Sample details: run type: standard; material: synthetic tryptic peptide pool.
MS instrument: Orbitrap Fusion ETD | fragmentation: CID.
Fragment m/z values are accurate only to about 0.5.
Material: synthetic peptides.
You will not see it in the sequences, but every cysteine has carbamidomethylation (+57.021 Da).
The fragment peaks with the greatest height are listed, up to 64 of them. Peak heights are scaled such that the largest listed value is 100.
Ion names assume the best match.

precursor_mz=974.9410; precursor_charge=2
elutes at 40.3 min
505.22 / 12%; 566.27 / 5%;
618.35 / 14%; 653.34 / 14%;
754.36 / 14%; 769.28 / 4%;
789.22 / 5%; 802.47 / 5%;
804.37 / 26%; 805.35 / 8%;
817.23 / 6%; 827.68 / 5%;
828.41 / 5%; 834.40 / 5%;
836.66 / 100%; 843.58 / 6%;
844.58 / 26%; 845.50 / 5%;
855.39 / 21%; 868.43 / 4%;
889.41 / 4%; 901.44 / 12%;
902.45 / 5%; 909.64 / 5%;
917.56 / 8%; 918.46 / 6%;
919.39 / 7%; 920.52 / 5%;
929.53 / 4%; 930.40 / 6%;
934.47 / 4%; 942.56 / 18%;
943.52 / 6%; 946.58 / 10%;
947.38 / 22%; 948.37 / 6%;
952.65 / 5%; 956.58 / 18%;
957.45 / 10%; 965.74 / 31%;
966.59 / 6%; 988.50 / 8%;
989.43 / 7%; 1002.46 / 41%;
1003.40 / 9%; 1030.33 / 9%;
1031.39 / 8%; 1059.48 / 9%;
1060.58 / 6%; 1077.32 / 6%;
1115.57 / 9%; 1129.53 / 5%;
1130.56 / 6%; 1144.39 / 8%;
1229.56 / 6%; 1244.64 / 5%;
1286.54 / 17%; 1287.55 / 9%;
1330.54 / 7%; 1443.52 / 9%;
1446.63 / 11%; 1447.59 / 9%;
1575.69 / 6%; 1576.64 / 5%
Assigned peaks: 505.22 [y5]; 618.35 [y6]; 804.37 [y7]; 917.56 [y8]; 988.50 [y9]; 1059.48 [y10]; 1130.56 [y11]; 1244.64 [y12]; 836.66 [y17^2+]; 889.41 [b9]; 1144.39 [b12]; 1330.54 [b13]; 1443.52 [b14]; 965.74 [prec-18^2+]; 805.35 [y7 isotope]; 1060.58 [y10 isotope]
Call: M[Oxidation]EPGGSENAAALWISEGGR with an M+1 precursor
Assignment confidence: 85%
PTMs: oxidation on M1
Molecular formula: C81H126N24O30S
Cleavages seen: 9 of 18
Observed mass: 1947.867 Da (M+1 peak)